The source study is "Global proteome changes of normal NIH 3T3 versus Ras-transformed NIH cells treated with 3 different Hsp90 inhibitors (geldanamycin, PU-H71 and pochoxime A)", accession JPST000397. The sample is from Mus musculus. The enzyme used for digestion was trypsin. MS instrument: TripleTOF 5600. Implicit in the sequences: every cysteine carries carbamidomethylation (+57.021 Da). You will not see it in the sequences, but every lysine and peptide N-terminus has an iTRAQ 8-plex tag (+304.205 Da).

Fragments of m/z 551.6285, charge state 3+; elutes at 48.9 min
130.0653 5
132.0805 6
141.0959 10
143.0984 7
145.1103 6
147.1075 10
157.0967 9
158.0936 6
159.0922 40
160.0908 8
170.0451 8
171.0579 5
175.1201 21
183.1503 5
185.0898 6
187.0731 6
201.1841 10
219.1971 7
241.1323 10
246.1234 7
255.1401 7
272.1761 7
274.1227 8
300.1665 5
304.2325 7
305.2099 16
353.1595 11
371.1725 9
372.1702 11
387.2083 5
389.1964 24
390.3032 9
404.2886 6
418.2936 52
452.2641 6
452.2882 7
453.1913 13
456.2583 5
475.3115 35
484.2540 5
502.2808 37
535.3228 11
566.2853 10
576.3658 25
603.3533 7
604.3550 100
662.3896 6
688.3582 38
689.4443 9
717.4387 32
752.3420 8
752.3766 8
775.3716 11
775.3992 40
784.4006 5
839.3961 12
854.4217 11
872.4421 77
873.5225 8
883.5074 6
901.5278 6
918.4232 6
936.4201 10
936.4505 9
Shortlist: {"LGELPSWIM[Oxidation]MR": "tentative", "LGELPSWIMM[Oxidation]R": "tentative"}
These differ only in where the modification sits.
Observed mass: 1651.864 Da
Assigned peaks (best match):
y1: 175.12
y3: 453.19
y4: 566.29
y6: 839.40
y7: 936.45
b1: 418.29
b2: 475.31
b3: 604.36
b4: 717.44
b6: 901.53
y1-NH3: 158.09
y3-CH4SO: 389.20
y4-CH4SO: 502.28
y5-CH4SO: 688.36
y7-CH4SO: 872.44
y7-H2O: 918.42
b6-H2O: 883.51
a1: 390.30
a3: 576.37
a4: 689.44
PS-CO internal: 157.10
PS internal: 185.09
WI-CO internal: 272.18
WI internal: 300.17
PSW-H2O internal: 353.16
PSW internal: 371.17
LPSW internal: 484.25
immonium W: 159.09
intact tag: 305.21